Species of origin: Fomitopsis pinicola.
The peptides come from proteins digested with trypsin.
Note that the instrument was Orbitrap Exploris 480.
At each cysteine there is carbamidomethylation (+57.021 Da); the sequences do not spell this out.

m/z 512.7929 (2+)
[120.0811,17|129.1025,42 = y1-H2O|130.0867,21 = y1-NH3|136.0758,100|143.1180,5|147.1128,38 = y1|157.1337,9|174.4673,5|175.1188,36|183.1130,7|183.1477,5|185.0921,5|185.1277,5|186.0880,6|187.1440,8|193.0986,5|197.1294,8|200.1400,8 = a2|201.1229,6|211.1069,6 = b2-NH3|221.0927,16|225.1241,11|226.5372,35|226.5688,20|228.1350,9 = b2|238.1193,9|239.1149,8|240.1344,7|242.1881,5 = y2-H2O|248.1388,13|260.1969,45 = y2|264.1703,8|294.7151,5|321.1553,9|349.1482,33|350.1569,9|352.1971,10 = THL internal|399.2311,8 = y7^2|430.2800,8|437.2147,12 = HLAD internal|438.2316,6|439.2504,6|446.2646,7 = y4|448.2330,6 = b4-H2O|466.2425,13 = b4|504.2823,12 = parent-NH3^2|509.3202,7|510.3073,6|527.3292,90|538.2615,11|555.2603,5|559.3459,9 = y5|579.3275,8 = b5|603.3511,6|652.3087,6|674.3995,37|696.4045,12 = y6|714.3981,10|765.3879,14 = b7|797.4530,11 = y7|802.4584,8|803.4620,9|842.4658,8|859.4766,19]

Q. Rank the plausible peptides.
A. LNTHLADLK
Estimated confidence: 0.99

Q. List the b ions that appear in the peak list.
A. b2, b4, b5 and b7.

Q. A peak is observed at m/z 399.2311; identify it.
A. The ion y7^2 accounts for m/z 399.2311: the last 7 residues (THLADLK), charge 2+.

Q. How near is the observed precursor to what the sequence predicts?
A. By calculation the m/z is 512.7929, which means an error of 0.0 ppm.

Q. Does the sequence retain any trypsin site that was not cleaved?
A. No missed sites.